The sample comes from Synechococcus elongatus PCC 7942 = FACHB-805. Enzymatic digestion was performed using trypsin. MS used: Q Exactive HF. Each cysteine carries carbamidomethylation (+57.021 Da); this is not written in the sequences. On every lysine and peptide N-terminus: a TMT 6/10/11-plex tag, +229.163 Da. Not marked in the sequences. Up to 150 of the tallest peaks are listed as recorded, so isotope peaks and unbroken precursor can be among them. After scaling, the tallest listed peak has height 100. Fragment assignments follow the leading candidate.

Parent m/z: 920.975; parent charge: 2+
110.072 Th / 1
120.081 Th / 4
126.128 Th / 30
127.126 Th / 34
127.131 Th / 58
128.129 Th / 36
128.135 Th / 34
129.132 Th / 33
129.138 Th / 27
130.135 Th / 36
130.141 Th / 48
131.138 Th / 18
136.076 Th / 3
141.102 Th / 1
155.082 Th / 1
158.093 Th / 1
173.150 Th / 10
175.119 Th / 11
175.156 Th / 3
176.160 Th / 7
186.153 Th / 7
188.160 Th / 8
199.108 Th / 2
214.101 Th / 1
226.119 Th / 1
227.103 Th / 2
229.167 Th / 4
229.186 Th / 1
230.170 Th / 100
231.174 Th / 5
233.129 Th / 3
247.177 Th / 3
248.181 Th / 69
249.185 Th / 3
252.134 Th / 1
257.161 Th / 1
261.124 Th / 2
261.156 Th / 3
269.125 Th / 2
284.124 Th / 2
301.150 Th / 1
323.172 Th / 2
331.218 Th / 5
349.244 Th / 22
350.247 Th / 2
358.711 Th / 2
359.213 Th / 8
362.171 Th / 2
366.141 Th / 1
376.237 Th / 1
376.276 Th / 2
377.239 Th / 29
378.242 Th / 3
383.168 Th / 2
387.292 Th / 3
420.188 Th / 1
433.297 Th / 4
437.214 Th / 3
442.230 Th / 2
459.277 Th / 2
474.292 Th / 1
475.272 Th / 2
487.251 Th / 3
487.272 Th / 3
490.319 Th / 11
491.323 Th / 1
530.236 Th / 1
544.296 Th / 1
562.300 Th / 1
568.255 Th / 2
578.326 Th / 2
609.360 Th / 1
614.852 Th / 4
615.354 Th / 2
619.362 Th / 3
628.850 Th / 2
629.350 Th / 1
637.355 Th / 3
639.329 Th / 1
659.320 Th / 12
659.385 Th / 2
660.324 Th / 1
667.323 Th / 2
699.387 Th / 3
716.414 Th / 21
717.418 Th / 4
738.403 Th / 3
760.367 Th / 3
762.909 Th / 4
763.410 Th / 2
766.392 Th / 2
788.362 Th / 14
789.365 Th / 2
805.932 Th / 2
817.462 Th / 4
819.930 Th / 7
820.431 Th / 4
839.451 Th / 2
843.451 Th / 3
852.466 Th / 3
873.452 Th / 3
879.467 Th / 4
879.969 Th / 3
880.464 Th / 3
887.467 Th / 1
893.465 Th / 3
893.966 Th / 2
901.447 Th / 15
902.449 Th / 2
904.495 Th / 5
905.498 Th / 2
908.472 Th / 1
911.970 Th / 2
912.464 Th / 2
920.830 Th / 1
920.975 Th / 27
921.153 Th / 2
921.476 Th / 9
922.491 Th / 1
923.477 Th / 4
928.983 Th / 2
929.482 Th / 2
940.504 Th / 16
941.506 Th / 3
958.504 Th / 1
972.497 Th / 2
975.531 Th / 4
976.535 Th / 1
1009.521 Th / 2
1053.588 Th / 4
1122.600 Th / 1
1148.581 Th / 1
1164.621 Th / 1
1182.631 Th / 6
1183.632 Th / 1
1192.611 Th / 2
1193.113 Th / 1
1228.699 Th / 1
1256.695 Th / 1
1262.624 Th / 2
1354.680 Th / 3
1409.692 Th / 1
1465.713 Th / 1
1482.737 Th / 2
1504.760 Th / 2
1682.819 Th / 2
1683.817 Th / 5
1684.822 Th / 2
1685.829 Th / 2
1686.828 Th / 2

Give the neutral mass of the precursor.
Neutral mass = 2 × (m/z − 1.00728) = 1839.935 Da.

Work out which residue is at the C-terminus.
That is arginine (R).

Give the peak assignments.
- y1+ +R, 175.119
- y8+, 843.451
- y9+ +P, 940.504
- y10+ +L, 1053.588
- y11+ +E, 1182.631
- y13+ +GD, 1354.680
- y14+ +Q, 1482.737
- b1+ +E, 359.213
- b2+ +Q, 487.272
- b3+ +G, 544.296
- b4+ +D, 659.320
- b5+ +E, 788.362
- b6+ +L, 901.447
- y1-NH3+, 158.093
- y2-NH3+, 257.161
- y9-NH3+, 923.477
- y11-H2O+, 1164.621
- y14-NH3+, 1465.713
- a1+, 331.218
- a2+, 459.277
- a5+, 760.367
- a6+, 873.452
- prec-H2O++, 911.970
- prec++, 920.975
- int(PGA), 226.119
- int(PPG), 252.134
- int(PPGA), 323.172
- int(PPGAN), 437.214
- int(PPGANM), 568.255
- tag ion, 230.170
- reporter ion, 126.128
- reporter ion, 127.126
- reporter ion, 127.131
- reporter ion, 128.129
- reporter ion, 128.135
- reporter ion, 129.132
- reporter ion, 129.138
- reporter ion, 130.135
- reporter ion, 130.141
- reporter ion, 131.138
- tag ion 13C, 231.174
- b4+ 13C, 660.324
- b5+ 13C, 789.365
- b6+ 13C, 902.449
- prec-H2O++ 13C, 912.464
- prec++ 13C, 921.476
- y9+ 13C, 941.506
- y11+ 13C, 1183.632

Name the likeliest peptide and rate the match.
{"EQGDELPPGANMVVR": "high"}

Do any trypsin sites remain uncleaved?
Zero.

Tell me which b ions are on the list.
b1, b2, b3, b4, b5 and b6.

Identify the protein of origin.
DNA-directed RNA polymerase subunit beta (rpoB, Q31N17), residues 793 to 807 (shared; other genes: 1).